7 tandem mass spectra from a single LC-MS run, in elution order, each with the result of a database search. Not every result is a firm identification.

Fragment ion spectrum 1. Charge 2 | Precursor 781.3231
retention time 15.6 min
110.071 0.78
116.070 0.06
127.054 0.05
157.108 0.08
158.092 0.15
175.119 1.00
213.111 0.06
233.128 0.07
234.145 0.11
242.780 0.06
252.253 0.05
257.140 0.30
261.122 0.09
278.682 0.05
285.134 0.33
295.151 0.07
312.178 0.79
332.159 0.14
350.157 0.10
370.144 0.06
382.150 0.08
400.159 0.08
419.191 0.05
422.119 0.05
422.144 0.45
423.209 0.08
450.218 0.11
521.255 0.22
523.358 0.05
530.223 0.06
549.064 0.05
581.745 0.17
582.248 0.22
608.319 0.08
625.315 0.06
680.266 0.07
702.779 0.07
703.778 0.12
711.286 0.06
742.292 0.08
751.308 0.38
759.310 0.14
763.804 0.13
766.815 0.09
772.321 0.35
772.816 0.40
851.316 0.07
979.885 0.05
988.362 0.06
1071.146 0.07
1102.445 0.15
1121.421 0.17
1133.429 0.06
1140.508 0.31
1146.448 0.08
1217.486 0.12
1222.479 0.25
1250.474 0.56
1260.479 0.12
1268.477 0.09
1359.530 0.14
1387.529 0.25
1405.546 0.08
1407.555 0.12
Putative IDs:
  HFDGSYSTFGEHR with a sodium ion in place of a proton (+21.982 Da) (unlocalised), 0.35
Assignments:
110.071 0.78 "imm H"
116.070 0.06 "unknown"
127.054 0.05 "unknown"
157.108 0.08 "y1-H2O"
158.092 0.15 "y1-NH3"
175.119 1.00 "y1"
213.111 0.06 "unknown"
233.128 0.07 "unknown"
234.145 0.11 "unknown"
242.780 0.06 "unknown"
252.253 0.05 "unknown"
257.140 0.30 "a2"
261.122 0.09 "unknown"
278.682 0.05 "unknown"
285.134 0.33 "b2"
295.151 0.07 "y2-NH3"
312.178 0.79 "y2"
332.159 0.14 "unknown"
350.157 0.10 "unknown"
370.144 0.06 "unknown"
382.150 0.08 "unknown"
400.159 0.08 "unknown"
419.191 0.05 "unknown"
422.119 0.05 "unknown"
422.144 0.45 "b3"
423.209 0.08 "y3-H2O"
450.218 0.11 "unknown"
521.255 0.22 "unknown"
523.358 0.05 "unknown"
530.223 0.06 "unknown"
549.064 0.05 "unknown"
581.745 0.17 "unknown"
582.248 0.22 "unknown"
608.319 0.08 "unknown"
625.315 0.06 "unknown"
680.266 0.07 "unknown"
702.779 0.07 "unknown"
703.778 0.12 "unknown"
711.286 0.06 "unknown"
742.292 0.08 "unknown"
751.308 0.38 "unknown"
759.310 0.14 "unknown"
763.804 0.13 "unknown"
766.815 0.09 "unknown"
772.321 0.35 "parent-H2O^2"
772.816 0.40 "parent-NH3^2"
851.316 0.07 "unknown"
979.885 0.05 "unknown"
988.362 0.06 "unknown"
1071.146 0.07 "unknown"
1102.445 0.15 "unknown"
1121.421 0.17 "b10"
1133.429 0.06 "unknown"
1140.508 0.31 "y10"
1146.448 0.08 "unknown"
1217.486 0.12 "unknown"
1222.479 0.25 "a11"
1250.474 0.56 "b11"
1260.479 0.12 "y11-NH3"
1268.477 0.09 "unknown"
1359.530 0.14 "a12"
1387.529 0.25 "b12"
1405.546 0.08 "unknown"
1407.555 0.12 "y12-NH3"

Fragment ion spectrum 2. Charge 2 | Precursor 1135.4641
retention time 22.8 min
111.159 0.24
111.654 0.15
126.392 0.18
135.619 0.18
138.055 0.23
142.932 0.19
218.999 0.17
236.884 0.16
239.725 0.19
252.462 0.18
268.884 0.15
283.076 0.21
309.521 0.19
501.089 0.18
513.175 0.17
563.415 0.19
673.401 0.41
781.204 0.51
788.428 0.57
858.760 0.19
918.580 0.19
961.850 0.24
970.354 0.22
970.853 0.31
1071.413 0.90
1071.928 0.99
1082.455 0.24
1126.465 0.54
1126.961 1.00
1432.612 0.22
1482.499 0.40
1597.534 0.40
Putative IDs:
  EC[Carbamidomethyl]C[Carbamidomethyl]HGDLLEC[Carbamidomethyl]ADDRADLAK and a sodium ion in place of a proton (+21.982 Da), position not fixed by the fragments, 0.40
Assignments:
111.159 0.24 "unknown"
111.654 0.15 "unknown"
126.392 0.18 "unknown"
135.619 0.18 "unknown"
138.055 0.23 "unknown"
142.932 0.19 "unknown"
218.999 0.17 "unknown"
236.884 0.16 "unknown"
239.725 0.19 "unknown"
252.462 0.18 "unknown"
268.884 0.15 "unknown"
283.076 0.21 "unknown"
309.521 0.19 "unknown"
501.089 0.18 "unknown"
513.175 0.17 "unknown"
563.415 0.19 "unknown"
673.401 0.41 "y6"
781.204 0.51 "b6"
788.428 0.57 "y7"
858.760 0.19 "unknown"
918.580 0.19 "unknown"
961.850 0.24 "b16-NH3^2"
970.354 0.22 "b16^2"
970.853 0.31 "b16^2+i"
1071.413 0.90 "unknown"
1071.928 0.99 "unknown"
1082.455 0.24 "unknown"
1126.465 0.54 "parent-H2O^2"
1126.961 1.00 "parent-NH3^2"
1432.612 0.22 "unknown"
1482.499 0.40 "b12"
1597.534 0.40 "b13"

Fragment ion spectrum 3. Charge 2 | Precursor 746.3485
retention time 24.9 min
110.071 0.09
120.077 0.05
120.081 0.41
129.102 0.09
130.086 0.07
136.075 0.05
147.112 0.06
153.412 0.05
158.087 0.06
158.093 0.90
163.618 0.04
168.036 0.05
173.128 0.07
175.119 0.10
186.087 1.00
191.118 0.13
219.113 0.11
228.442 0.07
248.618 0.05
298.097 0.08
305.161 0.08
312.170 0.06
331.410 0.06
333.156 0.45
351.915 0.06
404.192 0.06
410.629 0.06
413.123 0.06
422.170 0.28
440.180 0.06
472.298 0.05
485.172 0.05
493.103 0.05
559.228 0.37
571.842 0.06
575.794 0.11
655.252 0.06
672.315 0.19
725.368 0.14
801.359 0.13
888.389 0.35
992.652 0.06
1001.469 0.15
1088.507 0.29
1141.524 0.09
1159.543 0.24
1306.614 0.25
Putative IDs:
  [Carbamidomethyl]-GAFASLSELHC[Carbamidomethyl]DK, 0.70
Assignments:
110.071 0.09 "imm H"
120.077 0.05 "unknown"
120.081 0.41 "imm F"
129.102 0.09 "y1-H2O"
130.086 0.07 "y1-NH3"
136.075 0.05 "unknown"
147.112 0.06 "y1"
153.412 0.05 "unknown"
158.087 0.06 "unknown"
158.093 0.90 "a2"
163.618 0.04 "unknown"
168.036 0.05 "unknown"
173.128 0.07 "unknown"
175.119 0.10 "unknown"
186.087 1.00 "b2"
191.118 0.13 "int AF-CO"
219.113 0.11 "int AF"
228.442 0.07 "unknown"
248.618 0.05 "unknown"
298.097 0.08 "int HC[Carbamidomethyl]"
305.161 0.08 "a3"
312.170 0.06 "unknown"
331.410 0.06 "unknown"
333.156 0.45 "b3"
351.915 0.06 "unknown"
404.192 0.06 "b4"
410.629 0.06 "unknown"
413.123 0.06 "int HC[Carbamidomethyl]D"
422.170 0.28 "y3"
440.180 0.06 "unknown"
472.298 0.05 "unknown"
485.172 0.05 "unknown"
493.103 0.05 "unknown"
559.228 0.37 "y4"
571.842 0.06 "unknown"
575.794 0.11 "unknown"
655.252 0.06 "unknown"
672.315 0.19 "y5"
725.368 0.14 "unknown"
801.359 0.13 "y6"
888.389 0.35 "y7"
992.652 0.06 "unknown"
1001.469 0.15 "y8"
1088.507 0.29 "y9"
1141.524 0.09 "y10-H2O"
1159.543 0.24 "y10"
1306.614 0.25 "y11"

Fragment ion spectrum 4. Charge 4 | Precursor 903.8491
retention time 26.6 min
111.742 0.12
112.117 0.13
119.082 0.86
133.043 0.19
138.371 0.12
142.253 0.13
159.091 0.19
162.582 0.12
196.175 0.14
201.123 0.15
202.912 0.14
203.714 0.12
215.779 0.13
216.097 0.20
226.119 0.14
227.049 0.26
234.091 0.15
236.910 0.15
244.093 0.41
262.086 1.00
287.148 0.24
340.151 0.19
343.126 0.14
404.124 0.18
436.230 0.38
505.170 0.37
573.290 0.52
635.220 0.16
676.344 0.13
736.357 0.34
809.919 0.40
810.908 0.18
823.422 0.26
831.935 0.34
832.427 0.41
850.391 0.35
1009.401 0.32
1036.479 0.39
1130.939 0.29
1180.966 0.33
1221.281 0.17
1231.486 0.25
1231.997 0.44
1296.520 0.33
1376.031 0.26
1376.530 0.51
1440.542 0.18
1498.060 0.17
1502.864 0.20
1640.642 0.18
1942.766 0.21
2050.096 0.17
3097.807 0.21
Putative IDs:
  TC[Carbamidomethyl]QDIN[Deamidated]EC[Carbamidomethyl]ETTNEC[Carbamidomethyl]REDEMC[Carbamidomethyl]WNYHGGFR, 0.15
  TC[Carbamidomethyl]QDINEC[Carbamidomethyl]ETTNEC[Carbamidomethyl]REDEMC[Carbamidomethyl]WNYHGGFR isolated at M+1, 0.10
  TC[Carbamidomethyl]QDINEC[Carbamidomethyl]ETTN[Deamidated]EC[Carbamidomethyl]REDEMC[Carbamidomethyl]WNYHGGFR, 0.10
Assignments (first sequence):
111.742 0.12 "unknown"
112.117 0.13 "unknown"
119.082 0.86 "unknown"
133.043 0.19 "imm C(cam)"
138.371 0.12 "unknown"
142.253 0.13 "unknown"
159.091 0.19 "imm W"
162.582 0.12 "unknown"
196.175 0.14 "unknown"
201.123 0.15 "unknown"
202.912 0.14 "unknown"
203.714 0.12 "unknown"
215.779 0.13 "unknown"
216.097 0.20 "unknown"
226.119 0.14 "unknown"
227.049 0.26 "unknown"
234.091 0.15 "a2"
236.910 0.15 "unknown"
244.093 0.41 "unknown"
262.086 1.00 "b2"
287.148 0.24 "y5^2"
340.151 0.19 "unknown"
343.126 0.14 "unknown"
404.124 0.18 "int C[Carbamidomethyl]QD"
436.230 0.38 "y4"
505.170 0.37 "b4"
573.290 0.52 "y5"
635.220 0.16 "unknown"
676.344 0.13 "unknown"
736.357 0.34 "y6"
809.919 0.40 "unknown"
810.908 0.18 "unknown"
823.422 0.26 "unknown"
831.935 0.34 "unknown"
832.427 0.41 "unknown"
850.391 0.35 "y7"
1009.401 0.32 "unknown"
1036.479 0.39 "y8"
1130.939 0.29 "unknown"
1180.966 0.33 "y18^2"
1221.281 0.17 "unknown"
1231.486 0.25 "y19^2"
1231.997 0.44 "y19^2+i"
1296.520 0.33 "unknown"
1376.031 0.26 "y21^2"
1376.530 0.51 "y21^2+i"
1440.542 0.18 "y22^2"
1498.060 0.17 "y23^2"
1502.864 0.20 "unknown"
1640.642 0.18 "unknown"
1942.766 0.21 "unknown"
2050.096 0.17 "unknown"
3097.807 0.21 "unknown"

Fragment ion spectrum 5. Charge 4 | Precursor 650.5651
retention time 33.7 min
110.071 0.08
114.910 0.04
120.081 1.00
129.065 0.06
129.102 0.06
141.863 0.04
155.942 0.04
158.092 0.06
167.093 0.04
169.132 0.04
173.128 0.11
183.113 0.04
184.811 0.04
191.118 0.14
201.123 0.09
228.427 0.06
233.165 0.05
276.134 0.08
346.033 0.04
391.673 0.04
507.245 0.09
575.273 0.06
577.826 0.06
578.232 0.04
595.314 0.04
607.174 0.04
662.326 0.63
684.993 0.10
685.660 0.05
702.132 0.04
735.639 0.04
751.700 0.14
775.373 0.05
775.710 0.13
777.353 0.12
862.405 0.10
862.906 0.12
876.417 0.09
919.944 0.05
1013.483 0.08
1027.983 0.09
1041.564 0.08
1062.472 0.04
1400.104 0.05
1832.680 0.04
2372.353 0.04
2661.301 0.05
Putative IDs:
  GAFASLSELH[Carbamidomethyl]C[Carbamidomethyl]DKLHVDPENFR, 0.20
  GAFASLSELHC[Carbamidomethyl]D[Carbamidomethyl]KLHVDPENFR, 0.10
  GAFASLSELHC[Carbamidomethyl]DK[Carbamidomethyl]LHVDPENFR, 0.10
Same sequence; the site is what is uncertain.
Assignments (first sequence):
110.071 0.08 "imm H"
114.910 0.04 "unknown"
120.081 1.00 "imm F"
129.065 0.06 "b2"
129.102 0.06 "unknown"
141.863 0.04 "unknown"
155.942 0.04 "unknown"
158.092 0.06 "y1-NH3"
167.093 0.04 "unknown"
169.132 0.04 "unknown"
173.128 0.11 "int SL-CO"
183.113 0.04 "int SL-H2O"
184.811 0.04 "unknown"
191.118 0.14 "unknown"
201.123 0.09 "int SL"
228.427 0.06 "unknown"
233.165 0.05 "unknown"
276.134 0.08 "b3"
346.033 0.04 "unknown"
391.673 0.04 "unknown"
507.245 0.09 "y8^2"
575.273 0.06 "b15^3"
577.826 0.06 "unknown"
578.232 0.04 "unknown"
595.314 0.04 "unknown"
607.174 0.04 "unknown"
662.326 0.63 "y5"
684.993 0.10 "y16^3"
685.660 0.05 "unknown"
702.132 0.04 "unknown"
735.639 0.04 "unknown"
751.700 0.14 "y18^3"
775.373 0.05 "y19^3"
775.710 0.13 "y19^3+i"
777.353 0.12 "y6"
862.405 0.10 "b15^2"
862.906 0.12 "b15^2+i"
876.417 0.09 "y7"
919.944 0.05 "unknown"
1013.483 0.08 "y8"
1027.983 0.09 "unknown"
1041.564 0.08 "unknown"
1062.472 0.04 "unknown"
1400.104 0.05 "unknown"
1832.680 0.04 "unknown"
2372.353 0.04 "unknown"
2661.301 0.05 "unknown"

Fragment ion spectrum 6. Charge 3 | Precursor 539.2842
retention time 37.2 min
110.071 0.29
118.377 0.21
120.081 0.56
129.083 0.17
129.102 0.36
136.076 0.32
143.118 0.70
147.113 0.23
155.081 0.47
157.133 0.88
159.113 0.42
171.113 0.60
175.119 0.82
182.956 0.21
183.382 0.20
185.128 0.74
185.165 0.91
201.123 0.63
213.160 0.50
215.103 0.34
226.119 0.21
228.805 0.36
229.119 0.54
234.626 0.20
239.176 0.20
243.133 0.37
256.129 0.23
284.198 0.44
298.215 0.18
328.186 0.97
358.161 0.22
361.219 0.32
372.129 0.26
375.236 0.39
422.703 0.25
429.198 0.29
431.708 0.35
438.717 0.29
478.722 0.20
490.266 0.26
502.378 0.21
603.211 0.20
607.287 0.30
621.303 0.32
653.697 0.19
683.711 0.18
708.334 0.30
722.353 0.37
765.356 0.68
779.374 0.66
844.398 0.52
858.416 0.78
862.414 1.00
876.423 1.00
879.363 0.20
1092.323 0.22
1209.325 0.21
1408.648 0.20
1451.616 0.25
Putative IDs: none found

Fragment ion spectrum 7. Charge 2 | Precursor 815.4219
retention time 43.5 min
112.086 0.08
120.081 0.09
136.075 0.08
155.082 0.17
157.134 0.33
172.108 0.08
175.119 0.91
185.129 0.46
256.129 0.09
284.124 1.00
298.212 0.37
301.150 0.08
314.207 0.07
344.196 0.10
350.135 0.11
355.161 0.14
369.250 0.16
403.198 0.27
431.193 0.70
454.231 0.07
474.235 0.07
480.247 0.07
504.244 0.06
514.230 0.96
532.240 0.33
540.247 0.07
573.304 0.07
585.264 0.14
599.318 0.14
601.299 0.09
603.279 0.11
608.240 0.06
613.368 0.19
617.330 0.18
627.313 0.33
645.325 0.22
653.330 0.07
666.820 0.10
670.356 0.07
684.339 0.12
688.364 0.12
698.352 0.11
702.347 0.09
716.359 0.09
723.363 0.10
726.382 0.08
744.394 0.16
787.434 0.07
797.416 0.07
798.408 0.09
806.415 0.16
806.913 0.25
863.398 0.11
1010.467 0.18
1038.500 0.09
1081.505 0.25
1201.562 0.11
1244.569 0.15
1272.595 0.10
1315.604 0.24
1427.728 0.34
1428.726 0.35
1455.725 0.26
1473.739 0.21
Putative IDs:
  ALLAYAFALAGNQER and a sodium ion in place of a proton (+21.982 Da), position not fixed by the fragments, 0.35
Assignments:
112.086 0.08 "imm R-NH3"
120.081 0.09 "imm F"
136.075 0.08 "imm Y"
155.082 0.17 "unknown"
157.134 0.33 "a2"
172.108 0.08 "unknown"
175.119 0.91 "y1"
185.129 0.46 "b2"
256.129 0.09 "unknown"
284.124 1.00 "unknown"
298.212 0.37 "b3"
301.150 0.08 "unknown"
314.207 0.07 "unknown"
344.196 0.10 "unknown"
350.135 0.11 "unknown"
355.161 0.14 "unknown"
369.250 0.16 "b4"
403.198 0.27 "unknown"
431.193 0.70 "unknown"
454.231 0.07 "unknown"
474.235 0.07 "unknown"
480.247 0.07 "unknown"
504.244 0.06 "unknown"
514.230 0.96 "unknown"
532.240 0.33 "unknown"
540.247 0.07 "unknown"
573.304 0.07 "unknown"
585.264 0.14 "unknown"
599.318 0.14 "unknown"
601.299 0.09 "unknown"
603.279 0.11 "unknown"
608.240 0.06 "y5-NH3"
613.368 0.19 "unknown"
617.330 0.18 "unknown"
627.313 0.33 "unknown"
645.325 0.22 "unknown"
653.330 0.07 "unknown"
666.820 0.10 "y12^2"
670.356 0.07 "unknown"
684.339 0.12 "unknown"
688.364 0.12 "unknown"
698.352 0.11 "unknown"
702.347 0.09 "unknown"
716.359 0.09 "unknown"
723.363 0.10 "y13^2"
726.382 0.08 "unknown"
744.394 0.16 "unknown"
787.434 0.07 "unknown"
797.416 0.07 "unknown"
798.408 0.09 "unknown"
806.415 0.16 "parent-H2O^2"
806.913 0.25 "parent-NH3^2"
863.398 0.11 "y8-NH3"
1010.467 0.18 "y9-NH3"
1038.500 0.09 "unknown"
1081.505 0.25 "y10-NH3"
1201.562 0.11 "unknown"
1244.569 0.15 "y11-NH3"
1272.595 0.10 "unknown"
1315.604 0.24 "y12-NH3"
1427.728 0.34 "a14"
1428.726 0.35 "a14+i"
1455.725 0.26 "b14"
1473.739 0.21 "unknown"

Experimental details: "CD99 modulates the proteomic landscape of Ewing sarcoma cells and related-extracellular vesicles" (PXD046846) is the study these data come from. Sample organism: Homo sapiens. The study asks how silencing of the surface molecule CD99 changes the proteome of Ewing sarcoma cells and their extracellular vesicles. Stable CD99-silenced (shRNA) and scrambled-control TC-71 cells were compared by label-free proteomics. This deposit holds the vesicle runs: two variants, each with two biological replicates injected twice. Recorded for this sample: strain: TC-71; material: extracellular vesicles from cell culture medium; health: Ewing sarcoma; medium: IMDM with 10% vesicle-depleted fetal bovine serum; time: 24 h conditioning; extract: RIPA lysate, tryptic digest. The proteins were cleaved with trypsin. The peptides were measured on Q Exactive.